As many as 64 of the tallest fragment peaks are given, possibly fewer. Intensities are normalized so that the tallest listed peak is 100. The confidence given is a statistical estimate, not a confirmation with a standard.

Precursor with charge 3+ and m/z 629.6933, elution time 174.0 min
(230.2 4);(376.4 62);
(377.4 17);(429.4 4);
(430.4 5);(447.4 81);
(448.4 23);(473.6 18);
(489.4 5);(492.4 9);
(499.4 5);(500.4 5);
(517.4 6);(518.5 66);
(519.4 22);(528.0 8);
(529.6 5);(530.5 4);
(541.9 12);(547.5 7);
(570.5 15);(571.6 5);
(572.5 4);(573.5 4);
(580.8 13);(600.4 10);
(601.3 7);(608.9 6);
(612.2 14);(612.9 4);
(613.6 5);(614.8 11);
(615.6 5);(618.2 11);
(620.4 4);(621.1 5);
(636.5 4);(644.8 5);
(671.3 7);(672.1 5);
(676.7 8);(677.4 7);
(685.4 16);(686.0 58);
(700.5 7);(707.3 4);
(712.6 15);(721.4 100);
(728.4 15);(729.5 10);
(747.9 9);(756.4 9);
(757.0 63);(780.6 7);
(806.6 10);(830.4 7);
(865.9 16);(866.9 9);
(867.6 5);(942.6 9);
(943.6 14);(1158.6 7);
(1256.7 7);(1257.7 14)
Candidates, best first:
1. VEEEIQTLSQVLAAK(tmt), 99%
Mods: a TMT 6/10/11-plex tag on K15
Molecular formula: C80[13C]4H144N19[15N]O28
Matched intensity: 43%
Bonds covered: 7 of 14
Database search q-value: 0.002
Source protein: Tumor protein D52 (TPD52, P55327)
Protein positions: 86-100
Residues whose order the peaks leave open: V1-I5, T7-L8, S9-V11
Peak identities: 376.4 (y1), 377.4 (y1 isotope), 429.4 (y2-H2O), 447.4 (y2), 448.4 (y2 isotope), 473.6 (y7++), 518.5 (y3), 519.4 (y3 isotope), 570.5 (b10-H2O++), 580.8 (y9++), 600.4 (b5), 676.7 (b12-H2O++), 685.4 (b12++), 712.6 (y5-H2O), 728.4 (b6), 942.6 (b8), 1256.7 (b11)

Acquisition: The biological material was derived from Homo sapiens. Enzyme used for proteolysis: trypsin. Fragment spectra were generated by CID and measured on Orbitrap Fusion Lumos. Fragments were measured at unit resolution, so match them within 0.5 m/z.